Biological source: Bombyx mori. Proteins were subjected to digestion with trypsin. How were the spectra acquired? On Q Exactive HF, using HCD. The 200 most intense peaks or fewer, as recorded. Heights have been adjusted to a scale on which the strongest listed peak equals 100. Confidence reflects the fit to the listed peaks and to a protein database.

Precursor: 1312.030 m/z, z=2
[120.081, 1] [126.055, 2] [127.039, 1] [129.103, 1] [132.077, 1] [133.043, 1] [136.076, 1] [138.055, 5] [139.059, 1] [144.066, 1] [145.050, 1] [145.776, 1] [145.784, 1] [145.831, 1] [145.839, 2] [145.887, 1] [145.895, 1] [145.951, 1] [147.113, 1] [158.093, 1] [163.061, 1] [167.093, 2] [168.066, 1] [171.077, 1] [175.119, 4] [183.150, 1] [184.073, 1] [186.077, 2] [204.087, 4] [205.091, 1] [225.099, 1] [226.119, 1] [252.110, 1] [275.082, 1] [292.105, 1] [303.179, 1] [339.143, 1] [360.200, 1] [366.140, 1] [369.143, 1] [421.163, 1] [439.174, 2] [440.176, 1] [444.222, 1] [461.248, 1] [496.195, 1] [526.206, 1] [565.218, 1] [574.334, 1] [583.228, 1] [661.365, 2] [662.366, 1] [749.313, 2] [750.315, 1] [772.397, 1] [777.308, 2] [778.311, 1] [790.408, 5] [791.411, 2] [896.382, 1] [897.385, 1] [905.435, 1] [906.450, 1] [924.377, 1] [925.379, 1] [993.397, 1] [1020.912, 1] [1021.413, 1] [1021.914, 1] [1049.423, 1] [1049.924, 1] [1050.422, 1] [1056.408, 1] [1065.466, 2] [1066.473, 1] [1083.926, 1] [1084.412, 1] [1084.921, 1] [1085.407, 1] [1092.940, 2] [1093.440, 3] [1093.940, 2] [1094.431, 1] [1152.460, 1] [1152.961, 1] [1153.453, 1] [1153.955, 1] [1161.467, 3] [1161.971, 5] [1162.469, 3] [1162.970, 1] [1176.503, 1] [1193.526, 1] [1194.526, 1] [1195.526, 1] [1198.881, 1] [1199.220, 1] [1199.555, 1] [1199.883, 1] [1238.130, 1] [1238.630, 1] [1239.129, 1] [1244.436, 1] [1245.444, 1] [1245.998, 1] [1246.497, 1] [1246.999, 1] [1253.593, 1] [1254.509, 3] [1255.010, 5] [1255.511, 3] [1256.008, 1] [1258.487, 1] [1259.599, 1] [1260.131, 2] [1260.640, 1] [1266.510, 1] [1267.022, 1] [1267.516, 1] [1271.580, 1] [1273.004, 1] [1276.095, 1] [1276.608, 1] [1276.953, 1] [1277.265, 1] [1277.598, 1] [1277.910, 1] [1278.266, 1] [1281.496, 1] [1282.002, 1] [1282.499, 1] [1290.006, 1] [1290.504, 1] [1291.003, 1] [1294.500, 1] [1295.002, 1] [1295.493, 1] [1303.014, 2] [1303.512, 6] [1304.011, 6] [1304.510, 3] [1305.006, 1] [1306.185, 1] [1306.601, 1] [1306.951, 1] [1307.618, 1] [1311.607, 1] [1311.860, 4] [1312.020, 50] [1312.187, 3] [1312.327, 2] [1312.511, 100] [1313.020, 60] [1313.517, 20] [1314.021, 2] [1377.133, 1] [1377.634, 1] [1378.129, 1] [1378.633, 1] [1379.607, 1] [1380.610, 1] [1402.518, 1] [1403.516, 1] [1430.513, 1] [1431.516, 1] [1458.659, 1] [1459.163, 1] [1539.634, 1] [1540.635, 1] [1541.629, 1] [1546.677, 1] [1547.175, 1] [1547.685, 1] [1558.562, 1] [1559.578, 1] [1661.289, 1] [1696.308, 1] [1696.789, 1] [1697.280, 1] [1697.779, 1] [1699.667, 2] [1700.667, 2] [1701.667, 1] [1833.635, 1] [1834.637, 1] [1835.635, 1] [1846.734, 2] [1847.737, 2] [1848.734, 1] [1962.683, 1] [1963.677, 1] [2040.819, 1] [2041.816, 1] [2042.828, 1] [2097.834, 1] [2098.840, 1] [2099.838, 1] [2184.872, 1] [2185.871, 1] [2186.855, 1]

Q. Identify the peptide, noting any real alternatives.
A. DWHSGH[Carbamidomethyl]FC[Carbamidomethyl]C[Carbamidomethyl]WQC[Carbamidomethyl]DESLTGQR
P(correct): 90%

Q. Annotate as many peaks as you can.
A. imm. F 120.081 | imm. C(cam) 133.043 | y1-NH3 158.093 | y1 175.119 | int HS 225.099 | int GH[Carbamidomethyl] 252.110 | y2 303.179 | int SGH[Carbamidomethyl] 339.143 | y3 360.200 | b3-H2O 421.163 | b3 439.174 | b3 M+1 440.176 | y4-NH3 444.222 | y4 461.248 | b4 526.206 | b5-H2O 565.218 | y5 574.334 | b5 583.228 | y6 661.365 | y6 M+1 662.366 | a6 749.313 | a6 M+1 750.315 | y7-H2O 772.397 | b6 777.308 | b6 M+1 778.311 | y7 790.408 | y7 M+1 791.411 | a7 896.382 | a7 M+1 897.385 | y8 905.435 | b7 924.377 | b7 M+1 925.379 | y15++ 1020.912 | y15++ M+1 1021.413 | y15++ M+2 1021.914 | y16++ 1049.423 | y16++ M+1 1049.924 | y16++ M+2 1050.422 | a8 1056.408 | y9 1065.466 | y9 M+1 1066.473 | y17-H2O++ 1083.926 | b8 1084.412 | b8 M+1 1085.407 | y17++ 1092.940 | y17++ M+1 1093.440 | y17++ M+2 1093.940 | y18-H2O++ 1152.460 | y18-NH3++ 1152.961 | y18-NH3++ M+1 1153.453 | y18-NH3++ M+2 1153.955 | y18++ 1161.467 | y18++ M+1 1161.971 | y18++ M+2 1162.469 | y18++ M+3 1162.970 | y10-NH3 1176.503 | y10 1193.526 | y10 M+1 1194.526 | y10 M+2 1195.526 | b9 1244.436 | b9 M+1 1245.444 | y19-NH3++ 1245.998 | y19-NH3++ M+1 1246.497 | y19-NH3++ M+2 1246.999 | y19++ 1254.509 | y19++ M+1 1255.010 | y19++ M+2 1255.511 | y19++ M+3 1256.008 | p-H2O++ 1303.014 | p-NH3++ 1303.512 | p-NH3++ M+1 1304.011 | p-NH3++ M+2 1304.510 | p-NH3++ M+3 1305.006 | p++ 1312.020 | p++ M+1 1312.511 | p++ M+2 1313.020 | p++ M+3 1313.517 | y11 1379.607 | y11 M+1 1380.610 | a10 1402.518 | a10 M+1 1403.516 | b10 1430.513 | b10 M+1 1431.516 | y12 1539.634 | y12 M+1 1540.635 | y12 M+2 1541.629 | y13 1699.667 | y13 M+1 1700.667 | y13 M+2 1701.667 | b13 1833.635 | b13 M+1 1834.637 | b13 M+2 1835.635 | y14 1846.734 | y14 M+1 1847.737 | y14 M+2 1848.734 | b14 1962.683 | b14 M+1 1963.677 | y15 2040.819 | y15 M+1 2041.816 | y15 M+2 2042.828 | y16 2097.834 | y16 M+1 2098.840 | y16 M+2 2099.838 | y17 2184.872 | y17 M+1 2185.871